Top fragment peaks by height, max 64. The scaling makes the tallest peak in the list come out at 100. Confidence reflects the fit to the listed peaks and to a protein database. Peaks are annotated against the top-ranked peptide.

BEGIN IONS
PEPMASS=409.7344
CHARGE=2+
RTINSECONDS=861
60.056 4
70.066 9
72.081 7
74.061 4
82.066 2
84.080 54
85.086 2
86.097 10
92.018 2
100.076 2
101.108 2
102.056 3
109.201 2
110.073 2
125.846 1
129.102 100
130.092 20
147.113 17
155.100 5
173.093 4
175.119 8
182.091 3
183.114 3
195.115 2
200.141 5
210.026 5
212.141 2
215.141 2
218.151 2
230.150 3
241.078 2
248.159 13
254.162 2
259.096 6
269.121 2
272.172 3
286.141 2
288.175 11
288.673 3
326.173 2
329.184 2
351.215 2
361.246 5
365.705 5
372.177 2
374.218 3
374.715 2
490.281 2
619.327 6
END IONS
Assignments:
* 147.113 = y1
* 248.159 = y2
* 361.246 = y3
* 490.281 = y4
* 619.327 = y5
* 374.218 = y6 2+
* 200.141 = b2
* 329.184 = b3
* 129.102 = y1-H2O
* 230.150 = y2-H2O
* 365.705 = y6-NH3 2+
* 183.114 = b2-NH3
* 372.177 = EEL internal
* 74.061 = immonium T
* 84.080 = immonium K-NH3
* 86.097 = immonium L/I
* 101.108 = immonium K
* 102.056 = immonium E
Best candidate: AKEELTK - confident, 99%
Modifications: none
Molecular formula: C35H63N9O13
Theoretical neutral mass: 817.4545 Da
Backbone bonds with an ion: 6 of 6
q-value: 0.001
Protein's organism: Streptococcus pneumoniae
Neutral mass: 817.454 Da
Order not fixed by the main ion series: none

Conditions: Species in the dataset: Streptococcus pneumoniae TIGR4 and Streptococcus pneumoniae D39. Sample conditions: strain: TIGR4; genotype: wild type; material: cell lysate; extract: size-exclusion fractions 4-5, >10 kDa, SDS-PAGE band. The enzyme used for digestion was trypsin. The experiment used Q Exactive HF as its mass spectrometer.